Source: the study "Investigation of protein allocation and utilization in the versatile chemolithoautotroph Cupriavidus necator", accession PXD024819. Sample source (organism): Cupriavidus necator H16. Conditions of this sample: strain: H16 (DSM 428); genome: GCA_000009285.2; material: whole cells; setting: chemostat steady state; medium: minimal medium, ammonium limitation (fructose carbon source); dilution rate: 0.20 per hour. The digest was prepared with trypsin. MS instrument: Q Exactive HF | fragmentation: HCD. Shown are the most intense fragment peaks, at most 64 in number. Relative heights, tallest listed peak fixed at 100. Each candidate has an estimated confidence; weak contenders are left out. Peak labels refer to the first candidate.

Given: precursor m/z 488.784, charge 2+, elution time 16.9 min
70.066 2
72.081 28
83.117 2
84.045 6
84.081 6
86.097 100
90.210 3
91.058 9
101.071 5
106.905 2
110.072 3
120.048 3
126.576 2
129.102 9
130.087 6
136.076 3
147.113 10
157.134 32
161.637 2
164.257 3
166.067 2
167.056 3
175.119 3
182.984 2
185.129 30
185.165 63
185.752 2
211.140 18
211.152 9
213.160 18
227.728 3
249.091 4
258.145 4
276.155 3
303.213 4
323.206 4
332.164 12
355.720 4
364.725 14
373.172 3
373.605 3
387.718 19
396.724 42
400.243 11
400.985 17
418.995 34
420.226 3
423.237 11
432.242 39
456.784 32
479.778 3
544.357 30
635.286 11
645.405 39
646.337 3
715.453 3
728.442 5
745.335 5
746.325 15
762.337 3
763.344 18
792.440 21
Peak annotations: y1 at 147.11, y2 at 303.21, y5 at 544.36, y6 at 645.41, y6^2 at 323.21, y7 at 792.44, y7^2 at 396.72, y8^2 at 432.24, b2 at 185.13, b3 at 332.16, y1-H2O at 129.10, y1-NH3 at 130.09, y7-CH4SO at 728.44, y7-CH4SO^2 at 364.73, y7-H2O^2 at 387.72, y8-CH4SO^2 at 400.24, y8-H2O^2 at 423.24, a2 at 157.13, precursor-CH4SO^2 at 456.78, precursor-H2O^2 at 479.78, internal M[Oxidation]T at 249.09, Imm-K-NH3 at 84.08, Imm-L/I at 86.10
Likeliest peptide: LAM[Oxidation]TGAIRK
Chance of being right: 99%
Chemical formula: C41H77N13O12S; Calculated monoisotopic mass: 975.5535 Da; Explained intensity: 60%; Bond coverage: 6 of 8; Order not shown by the fragments: G5-I7